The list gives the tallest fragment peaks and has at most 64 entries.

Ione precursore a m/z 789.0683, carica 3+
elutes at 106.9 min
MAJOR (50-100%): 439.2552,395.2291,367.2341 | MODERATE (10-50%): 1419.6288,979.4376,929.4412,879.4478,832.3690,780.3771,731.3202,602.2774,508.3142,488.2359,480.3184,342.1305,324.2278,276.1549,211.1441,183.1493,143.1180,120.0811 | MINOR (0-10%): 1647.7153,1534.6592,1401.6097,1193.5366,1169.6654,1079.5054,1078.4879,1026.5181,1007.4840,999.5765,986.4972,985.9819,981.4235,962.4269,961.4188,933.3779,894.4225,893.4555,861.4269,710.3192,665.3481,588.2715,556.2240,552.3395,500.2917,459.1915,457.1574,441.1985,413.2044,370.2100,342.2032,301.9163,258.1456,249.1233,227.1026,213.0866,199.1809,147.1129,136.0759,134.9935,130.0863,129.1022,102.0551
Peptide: [-17.0265]-QLGIIPLLDPEDVFTENPDEK 99%
Chemical formula: C107H165N23O37
Calculated mass: 2364.1737 Da
Explained intensity: 82%
Bond coverage: 12 of 20
Taxon: Mus musculus
Annotated peaks: immonium E at 102.0551, immonium F at 120.0811, y1-18 at 129.1022, y1-17 at 130.0863, y1 at 147.1129, internal IP-28 at 183.1493, internal IP at 211.1441, internal DP at 213.0866, internal PE at 227.1026, internal FT at 249.1233, y2-18 at 258.1456, y2 at 276.1549, internal IIP at 324.2278, internal DPE at 342.1305, internal LLD at 342.2032, a4 at 367.2341, b4 at 395.2291, internal PLLD at 439.2552, internal PEDV at 441.1985, internal DPED at 457.1574, a5 at 480.3184, y4 at 488.2359, b5 at 508.3142, y10-18^2 at 588.2715, y5 at 602.2774, internal PLLDPE at 665.3481, y12^2 at 710.3192, y6 at 731.3202, y7 at 832.3690, y16^2 at 929.4412, y8-18 at 961.4188, y8-18 iso1 at 962.4269, y8 at 979.4376, y17^2 at 985.9819, y10 at 1193.5366, y12-18 at 1401.6097, y12 at 1419.6288, y13 at 1534.6592

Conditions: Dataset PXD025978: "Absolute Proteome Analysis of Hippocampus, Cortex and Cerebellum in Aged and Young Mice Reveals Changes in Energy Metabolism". Source species: Mus musculus. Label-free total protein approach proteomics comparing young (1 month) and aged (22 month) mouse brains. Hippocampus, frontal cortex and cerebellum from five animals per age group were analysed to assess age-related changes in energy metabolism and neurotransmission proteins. Sample conditions: strain: C57BL/10J; extract: SDS lysate, MED FASP LysC and trypsin digest. Proteins were digested with trypsin. How were the spectra acquired? On Q Exactive HF, using HCD.